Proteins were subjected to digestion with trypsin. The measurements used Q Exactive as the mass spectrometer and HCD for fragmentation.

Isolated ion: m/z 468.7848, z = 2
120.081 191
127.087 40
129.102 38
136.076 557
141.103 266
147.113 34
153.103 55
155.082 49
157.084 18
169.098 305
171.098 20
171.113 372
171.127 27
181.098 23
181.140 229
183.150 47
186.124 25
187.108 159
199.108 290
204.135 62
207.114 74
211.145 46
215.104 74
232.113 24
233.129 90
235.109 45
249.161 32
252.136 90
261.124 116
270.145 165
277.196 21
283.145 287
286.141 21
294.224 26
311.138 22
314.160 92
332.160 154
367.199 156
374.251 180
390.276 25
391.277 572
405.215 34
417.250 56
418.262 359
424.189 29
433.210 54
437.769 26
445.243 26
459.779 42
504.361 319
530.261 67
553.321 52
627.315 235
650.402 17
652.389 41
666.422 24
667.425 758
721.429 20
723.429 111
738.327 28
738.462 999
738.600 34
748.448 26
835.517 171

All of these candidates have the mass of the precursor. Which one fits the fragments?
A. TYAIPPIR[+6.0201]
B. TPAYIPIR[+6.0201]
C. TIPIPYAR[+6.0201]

It's B: TPAYIPIR[+6.0201]. b and y ions with a match: 5 for A, 11 for B and 3 for C.

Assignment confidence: very high
Ions assigned: 136.076 = imm(Y); 141.103 = int PA-CO; 169.098 = int PA; 171.113 = a2; 181.098 = b2-H2O; 181.140 = y1; 183.150 = int IP-CO; 199.108 = b2; 207.114 = int AY-CO; 211.145 = int IP; 235.109 = int AY; 252.136 = b3-H2O; 270.145 = b3; 277.196 = y2-NH3; 294.224 = y2; 332.160 = int PAY; 374.251 = y3-NH3; 391.277 = y3; 405.215 = a4; 418.262 = y7^2; 433.210 = b4; 445.243 = int PAYI; 459.779 = p-H2O^2; 504.361 = y4; 650.402 = y5-NH3; 667.425 = y5; 738.462 = y6; 835.517 = y7